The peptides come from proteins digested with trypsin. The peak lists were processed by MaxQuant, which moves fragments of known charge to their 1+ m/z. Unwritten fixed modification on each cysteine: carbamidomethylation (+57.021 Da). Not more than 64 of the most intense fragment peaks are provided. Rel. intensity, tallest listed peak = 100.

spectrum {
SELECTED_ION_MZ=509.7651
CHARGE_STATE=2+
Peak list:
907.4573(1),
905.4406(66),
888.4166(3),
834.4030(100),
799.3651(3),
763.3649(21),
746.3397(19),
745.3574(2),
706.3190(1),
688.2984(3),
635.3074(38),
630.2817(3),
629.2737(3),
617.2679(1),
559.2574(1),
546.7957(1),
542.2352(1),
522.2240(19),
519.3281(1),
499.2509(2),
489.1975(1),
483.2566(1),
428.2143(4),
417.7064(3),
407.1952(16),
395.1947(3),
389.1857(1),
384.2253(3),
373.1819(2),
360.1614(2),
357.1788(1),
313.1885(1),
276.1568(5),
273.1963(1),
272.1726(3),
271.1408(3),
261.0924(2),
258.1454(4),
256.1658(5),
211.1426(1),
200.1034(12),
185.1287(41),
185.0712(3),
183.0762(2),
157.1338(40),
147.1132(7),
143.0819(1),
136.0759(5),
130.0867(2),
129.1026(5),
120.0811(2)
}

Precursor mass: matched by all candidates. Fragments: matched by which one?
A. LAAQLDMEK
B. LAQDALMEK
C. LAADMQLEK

The peptide is LAAQLDMEK (A). Matched b and y ions by option: 12 for A, 10 for B and 9 for C.

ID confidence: 99%
Ion assignments: y1-H2O+ 129.1026, y1-NH3+ 130.0867, int. AA 143.0819, y1+ 147.1132, a2+ 157.1338, b2+ 185.1287, int. AQ 200.1034, b3+ 256.1658, y2-H2O+ 258.1454, int. ME 261.0924, int. AAQ 271.1408, y2+ 276.1568, int. AQL 313.1885, int. QLD 357.1788, int. LDM 360.1614, y6-H2O++ 373.1819, b4+ 384.2253, y3-H2O+ 389.1857, y3+ 407.1952, y7++ 417.7064, int. AQLD 428.2143, y4+ 522.2240, y5+ 635.3074, y6-H2O+ 745.3574, y6-NH3+ 746.3397, y6+ 763.3649, y7+ 834.4030, y8-NH3+ 888.4166, y8+ 905.4406